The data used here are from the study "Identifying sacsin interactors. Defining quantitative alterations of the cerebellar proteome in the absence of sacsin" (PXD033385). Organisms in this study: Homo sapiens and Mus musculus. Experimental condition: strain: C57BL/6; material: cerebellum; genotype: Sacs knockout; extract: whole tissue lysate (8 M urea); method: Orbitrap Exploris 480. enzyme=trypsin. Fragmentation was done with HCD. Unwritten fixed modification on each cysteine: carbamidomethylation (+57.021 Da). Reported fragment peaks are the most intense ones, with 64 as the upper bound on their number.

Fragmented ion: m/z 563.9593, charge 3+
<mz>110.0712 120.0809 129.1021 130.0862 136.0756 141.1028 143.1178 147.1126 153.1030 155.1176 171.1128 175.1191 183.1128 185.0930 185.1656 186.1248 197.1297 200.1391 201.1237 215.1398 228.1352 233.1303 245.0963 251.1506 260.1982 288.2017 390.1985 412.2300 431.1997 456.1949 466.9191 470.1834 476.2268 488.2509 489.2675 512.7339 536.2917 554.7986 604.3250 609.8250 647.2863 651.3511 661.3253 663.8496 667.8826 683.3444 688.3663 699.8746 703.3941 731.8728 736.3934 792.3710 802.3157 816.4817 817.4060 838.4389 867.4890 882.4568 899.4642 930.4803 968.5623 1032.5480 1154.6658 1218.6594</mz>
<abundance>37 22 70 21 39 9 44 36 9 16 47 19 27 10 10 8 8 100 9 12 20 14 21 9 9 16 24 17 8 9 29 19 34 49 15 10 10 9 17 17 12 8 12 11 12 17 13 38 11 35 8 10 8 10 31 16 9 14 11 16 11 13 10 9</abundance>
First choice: NLPM(ox)SVTDIVKPGM(ox)R
Conf.: 0.99
Formula: C71H124N20O23S2
Calculated mass: 1688.8590 Da
Share of listed intensity explained: 34%
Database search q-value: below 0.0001
Protein match: DnaJ homolog subfamily B member 4 (Dnajb4, Q9D832)
Position in protein: 276-290
Order not fixed by the main ion series: N1-L2, S5-V6, T7-D8, P12-M14
Ions assigned: 200.1391 (a2) | 488.2509 (y13^3) | 699.8746 (y13-CH4SO^2) | 731.8728 (y13^2) | 476.2268 (y4) | 228.1352 (b2) | 175.1191 (y1) | 609.8250 (y11^2) | 683.3444 (y12^2) | 412.2300 (y4-CH4SO) | 604.3250 (y5) | 1032.5480 (y9) | 703.3941 (y6) | 816.4817 (y7) | 1218.6594 (y11) | 651.3511 (y12-CH4SO^2) | 431.1997 (PM(ox)SV internal)